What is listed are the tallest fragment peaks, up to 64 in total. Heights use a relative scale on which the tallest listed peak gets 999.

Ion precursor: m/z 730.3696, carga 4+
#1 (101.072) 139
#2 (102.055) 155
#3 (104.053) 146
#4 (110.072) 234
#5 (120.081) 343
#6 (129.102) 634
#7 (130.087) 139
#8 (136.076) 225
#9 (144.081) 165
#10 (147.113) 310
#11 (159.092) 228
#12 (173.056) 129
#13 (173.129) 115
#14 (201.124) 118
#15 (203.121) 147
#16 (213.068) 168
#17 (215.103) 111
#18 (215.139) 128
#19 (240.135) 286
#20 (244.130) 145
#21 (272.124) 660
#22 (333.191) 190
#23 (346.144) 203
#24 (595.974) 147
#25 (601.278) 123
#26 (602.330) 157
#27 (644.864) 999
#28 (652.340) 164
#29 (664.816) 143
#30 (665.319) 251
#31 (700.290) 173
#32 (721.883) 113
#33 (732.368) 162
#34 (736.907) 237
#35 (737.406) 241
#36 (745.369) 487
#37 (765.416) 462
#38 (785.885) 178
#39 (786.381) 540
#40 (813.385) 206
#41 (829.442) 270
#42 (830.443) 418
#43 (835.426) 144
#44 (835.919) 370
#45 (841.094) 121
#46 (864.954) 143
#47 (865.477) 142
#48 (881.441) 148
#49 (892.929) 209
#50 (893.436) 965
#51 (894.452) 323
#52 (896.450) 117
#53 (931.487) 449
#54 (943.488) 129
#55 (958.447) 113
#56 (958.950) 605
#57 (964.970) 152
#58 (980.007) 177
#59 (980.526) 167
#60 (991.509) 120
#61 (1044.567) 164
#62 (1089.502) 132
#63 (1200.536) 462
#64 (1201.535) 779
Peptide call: RFNRYPLIIDPSGQATEFIM[+15.9949]NEYK
Conf.: 90%
Modified residues: oxidation on M20 | Molecular formula: C132H200N34O39S | Theoretical neutral mass: 2917.4433 Da | Source protein: Cytoplasmic dynein 1 heavy chain 1 (Dync1h1, Q9JHU4) | Observed mass: 2917.449 Da
Identified fragments: 147.11 [y1]; 700.29 [y5]; 813.39 [y6]; 1089.50 [y8]; 644.86 [b10 2+]; 736.91 [b12 2+]; 765.42 [b13 2+]; 829.44 [b14 2+]; 864.95 [b15 2+]; 980.01 [b17 2+]; 129.10 [y1-H2O]; 130.09 [y1-NH3]; 896.45 [y7-CH4SO]; 144.08 [b2-NH3 2+]; 101.07 [imm Q]; 102.06 [imm E]; 104.05 [imm M]; 120.08 [imm F]; 136.08 [imm Y]; 737.41 [b12 2+ isotope]

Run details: In terms of species, the sample is from Mus musculus. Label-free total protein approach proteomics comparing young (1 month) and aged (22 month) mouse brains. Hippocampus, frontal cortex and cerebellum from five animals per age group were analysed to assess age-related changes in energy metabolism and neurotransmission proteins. The sample: strain: C57BL/10J; extract: SDS lysate, MED FASP LysC and trypsin digest. Protein digestion was performed with trypsin. Tandem mass spectra were obtained on Q Exactive HF by means of HCD fragmentation.